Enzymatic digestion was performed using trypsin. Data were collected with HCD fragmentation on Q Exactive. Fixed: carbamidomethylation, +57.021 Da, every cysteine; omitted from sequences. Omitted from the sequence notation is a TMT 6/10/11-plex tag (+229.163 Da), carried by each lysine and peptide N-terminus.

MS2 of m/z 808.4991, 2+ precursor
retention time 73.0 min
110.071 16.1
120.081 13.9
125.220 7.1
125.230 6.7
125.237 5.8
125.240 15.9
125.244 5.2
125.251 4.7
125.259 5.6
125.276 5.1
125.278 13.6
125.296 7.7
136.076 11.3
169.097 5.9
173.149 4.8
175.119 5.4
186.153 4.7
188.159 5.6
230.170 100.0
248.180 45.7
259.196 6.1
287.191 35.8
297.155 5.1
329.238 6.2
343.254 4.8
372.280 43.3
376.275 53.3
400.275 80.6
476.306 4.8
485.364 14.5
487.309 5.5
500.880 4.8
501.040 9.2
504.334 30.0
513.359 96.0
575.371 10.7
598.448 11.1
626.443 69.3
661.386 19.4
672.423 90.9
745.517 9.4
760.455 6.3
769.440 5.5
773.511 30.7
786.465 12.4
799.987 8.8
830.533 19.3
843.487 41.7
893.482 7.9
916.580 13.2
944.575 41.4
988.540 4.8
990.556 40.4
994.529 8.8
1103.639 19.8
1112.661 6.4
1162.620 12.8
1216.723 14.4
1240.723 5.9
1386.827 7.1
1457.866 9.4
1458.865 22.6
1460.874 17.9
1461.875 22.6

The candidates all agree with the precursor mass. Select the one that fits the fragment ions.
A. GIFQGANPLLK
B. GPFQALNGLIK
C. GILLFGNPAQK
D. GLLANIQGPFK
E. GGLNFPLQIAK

Choice C, GILLFGNPAQK. Series b and y, matched ions: 5 for A, 5 for B, 18 for C, 7 for D and 3 for E.

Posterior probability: 0.99
Annotation: 376.275 -> y1 +K, 504.334 -> y2 +Q, 575.371 -> y3 +A, 672.423 -> y4 +P, 786.465 -> y5 +N, 843.487 -> y6 +G, 990.556 -> y7 +F, 1103.639 -> y8 +L, 1216.723 -> y9 +L, 287.191 -> b1 +G, 400.275 -> b2 +I, 513.359 -> b3 +L, 626.443 -> b4 +L, 773.511 -> b5 +F, 830.533 -> b6 +G, 944.575 -> b7 +N, 1112.661 -> b9 +PA, 1240.723 -> b10 +Q, 487.309 -> y2-NH3, 769.440 -> y5-NH3, 259.196 -> a1, 372.280 -> a2, 485.364 -> a3, 598.448 -> a4, 745.517 -> a5, 916.580 -> a7, 799.987 -> parent-NH3++, 169.097 -> internal-PA, 297.155 -> internal-PAQ, 120.081 -> imm F, 230.170 -> whole tag